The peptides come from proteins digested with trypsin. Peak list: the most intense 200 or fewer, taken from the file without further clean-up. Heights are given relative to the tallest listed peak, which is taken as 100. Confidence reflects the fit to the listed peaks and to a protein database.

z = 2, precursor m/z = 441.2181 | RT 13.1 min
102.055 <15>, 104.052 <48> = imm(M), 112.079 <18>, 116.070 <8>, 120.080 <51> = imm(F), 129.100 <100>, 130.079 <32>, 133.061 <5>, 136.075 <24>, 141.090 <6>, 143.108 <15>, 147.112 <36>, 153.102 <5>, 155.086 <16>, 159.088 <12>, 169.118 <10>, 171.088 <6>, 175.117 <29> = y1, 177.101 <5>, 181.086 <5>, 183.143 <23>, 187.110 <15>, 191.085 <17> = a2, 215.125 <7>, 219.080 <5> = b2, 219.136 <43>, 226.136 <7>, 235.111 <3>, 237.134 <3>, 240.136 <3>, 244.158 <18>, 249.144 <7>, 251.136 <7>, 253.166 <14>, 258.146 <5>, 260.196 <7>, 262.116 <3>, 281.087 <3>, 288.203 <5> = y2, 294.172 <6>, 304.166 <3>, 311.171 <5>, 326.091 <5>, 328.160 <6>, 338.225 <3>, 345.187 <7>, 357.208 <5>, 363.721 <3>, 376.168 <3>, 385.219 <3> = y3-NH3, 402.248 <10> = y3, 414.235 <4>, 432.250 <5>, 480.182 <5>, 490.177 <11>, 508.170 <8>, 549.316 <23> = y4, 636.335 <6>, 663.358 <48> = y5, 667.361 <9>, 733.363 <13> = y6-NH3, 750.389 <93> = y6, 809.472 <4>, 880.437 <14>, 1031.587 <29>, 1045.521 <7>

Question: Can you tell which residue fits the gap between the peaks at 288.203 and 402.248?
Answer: With a residue mass of 114.043, asparagine (N) matches the gap of 114.045.

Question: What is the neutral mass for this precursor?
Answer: Taking the proton mass 1.00728 off the m/z and then multiplying by 2 gives 880.422 Da.

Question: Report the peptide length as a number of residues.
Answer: Residues: 7.

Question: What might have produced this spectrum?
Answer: MSNFNIR 99%

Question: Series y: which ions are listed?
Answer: y1, y2, y3, y4, y5 and y6.